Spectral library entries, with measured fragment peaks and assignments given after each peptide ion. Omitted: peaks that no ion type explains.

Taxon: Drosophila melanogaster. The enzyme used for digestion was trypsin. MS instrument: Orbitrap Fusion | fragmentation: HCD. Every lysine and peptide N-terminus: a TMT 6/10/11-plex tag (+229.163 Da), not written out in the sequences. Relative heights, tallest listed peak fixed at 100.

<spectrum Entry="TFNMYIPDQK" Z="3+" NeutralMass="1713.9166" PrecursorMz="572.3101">
<mass>120.081 136.075 185.092 213.086 230.170 277.153 331.217 341.145 350.196 358.710 376.275 478.285 486.322 487.306 504.333 553.299 564.333 574.317 592.328 602.332 619.360 695.373 698.402 716.412 723.368 829.496 858.436 886.431 971.520 999.515</mass>
<rel>12 50 7 9 23 6 7 2 3 23 22 9 3 12 53 2 6 10 75 3 38 32 2 92 100 3 25 59 3 6</rel>
<assignment>"Imm-F" "Imm-Y" "PD-CO internal" "PD internal" "cleaved tag" "YI internal" "b1" "PDQ internal" "y4-NH3^2" "y4^2" "y1" "b2" "y2-H2O" "y2-NH3" "y2" "y7-H2O^2" "a3" "b3-H2O" "b3" "y3-NH3" "y3" "a4" "y4-H2O" "y4" "b4" "y5" "a5" "b5" "a6" "b6"</assignment>
</spectrum>
Reliability: confident

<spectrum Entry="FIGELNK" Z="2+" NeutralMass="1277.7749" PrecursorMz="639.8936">
<mass>120.081 230.170 300.155 349.243 376.275 377.238 462.327 473.291 490.319 547.343 603.401 630.889 631.382 648.390 676.385 732.444 761.474 789.466 902.549 903.511</mass>
<rel>2 100 2 21 26 53 9 3 39 9 20 4 4 9 30 7 3 55 32 9</rel>
<assignment>"Imm-F" "cleaved tag" "IGE internal" "a1" "y1" "b1" "a2" "y2-NH3" "b2" "b3" "y3" "p-H2O^2" "p-NH3^2" "a4" "b4" "y4" "a5" "b5" "y6" "b6"</assignment>
</spectrum>
Reliability: confident